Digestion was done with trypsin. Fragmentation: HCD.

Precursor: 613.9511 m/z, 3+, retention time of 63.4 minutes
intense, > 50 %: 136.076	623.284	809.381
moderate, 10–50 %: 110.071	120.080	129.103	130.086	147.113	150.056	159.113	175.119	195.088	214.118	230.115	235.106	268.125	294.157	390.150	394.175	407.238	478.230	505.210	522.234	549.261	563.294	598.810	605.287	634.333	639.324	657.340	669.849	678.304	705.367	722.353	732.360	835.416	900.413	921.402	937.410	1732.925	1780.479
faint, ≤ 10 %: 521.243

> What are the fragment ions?
y1 +K	147.113
y3 +C[+57.0215]S	394.175
y4 +Q	522.234
y5 +T	623.284
y6 +V	722.353
y7 +S	809.381
y15+++	549.261
b2 +GH	195.088
b3 +V	294.157
b4 +L	407.238
b6 +SY	657.340
b9 +EGG	900.413
y1-H2O	129.103
y1-NH3	130.086
y4-NH3	505.210
b6-H2O	639.324
internal-TQ	230.115
immonium H	110.071
immonium Y	136.076

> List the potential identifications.
* GHVLSYEGGMSVTQC[+57.0215]SK - confident